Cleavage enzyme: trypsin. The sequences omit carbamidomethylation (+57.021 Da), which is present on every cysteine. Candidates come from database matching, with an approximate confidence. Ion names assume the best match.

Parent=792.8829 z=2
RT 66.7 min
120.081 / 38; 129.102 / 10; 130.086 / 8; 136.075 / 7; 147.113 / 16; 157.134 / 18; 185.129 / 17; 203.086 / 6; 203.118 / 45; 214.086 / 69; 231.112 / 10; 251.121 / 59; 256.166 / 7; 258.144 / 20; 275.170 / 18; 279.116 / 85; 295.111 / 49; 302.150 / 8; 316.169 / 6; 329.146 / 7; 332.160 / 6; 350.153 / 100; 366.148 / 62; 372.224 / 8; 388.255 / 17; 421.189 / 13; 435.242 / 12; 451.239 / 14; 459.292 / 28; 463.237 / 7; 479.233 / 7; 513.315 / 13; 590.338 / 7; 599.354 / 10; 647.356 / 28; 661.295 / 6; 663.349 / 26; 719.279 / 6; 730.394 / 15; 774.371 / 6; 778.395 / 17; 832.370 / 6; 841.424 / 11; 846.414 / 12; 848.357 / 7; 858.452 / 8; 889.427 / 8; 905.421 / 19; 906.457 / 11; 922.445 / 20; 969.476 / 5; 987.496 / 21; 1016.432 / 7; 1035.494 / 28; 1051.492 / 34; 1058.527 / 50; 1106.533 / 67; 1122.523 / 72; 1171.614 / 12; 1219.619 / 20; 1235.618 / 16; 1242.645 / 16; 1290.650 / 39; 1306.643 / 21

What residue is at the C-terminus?
Lysine [K].

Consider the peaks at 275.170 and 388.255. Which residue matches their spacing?
Delta = 113.085; match: leucine or isoleucine (L/I) (residue mass 113.084).

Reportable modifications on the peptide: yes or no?
Yes. Mods: oxidation on M2.

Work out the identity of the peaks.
{"immonium F": 120.081, "y1-H2O+": 129.102, "y1-NH3+": 130.086, "y1+": 147.113, "b2-CH4SO+": 231.112, "internal AIA": 256.166, "y2-NH3+": 258.144, "y2+": 275.170, "b2+": 295.111, "b3-CH4SO+": 302.150, "internal MAL": 316.169, "internal AEQ": 329.146, "b3+": 366.148, "y3+": 388.255, "a4+": 451.239, "y4+": 459.292, "b4+": 479.233, "y5+": 590.338, "y6+": 647.356, "b6-H2O+": 661.295, "y7+": 778.395, "y8-NH3+": 889.427, "y8+": 906.457, "y9+": 1035.494, "y10+": 1106.533, "y11+": 1219.619, "y12+": 1290.650}

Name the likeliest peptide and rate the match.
{"FM(ox)AIAEQMGMALQK": "98%"}